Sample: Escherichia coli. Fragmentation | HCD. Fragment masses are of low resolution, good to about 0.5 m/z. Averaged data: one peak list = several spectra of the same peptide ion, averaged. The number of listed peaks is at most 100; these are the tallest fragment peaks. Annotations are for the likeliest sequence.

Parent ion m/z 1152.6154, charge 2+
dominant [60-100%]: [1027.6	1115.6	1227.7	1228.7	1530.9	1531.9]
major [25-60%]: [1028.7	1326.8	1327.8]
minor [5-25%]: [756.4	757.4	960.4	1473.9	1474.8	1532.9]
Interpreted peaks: 1027.6 = y9, 1227.7 = y11 +IS, 1326.8 = y12 +V, 1473.9 = y13 +F, 1530.9 = y14 +G, 756.4 = b8-H2O, 960.4 = b10-H2O, 1028.7 = y9 M+1, 1228.7 = y11 M+1, 1327.8 = y12 M+1, 1474.8 = y13 M+1
Candidate: AAATVSSWGFVISPEQILQTAK (weak)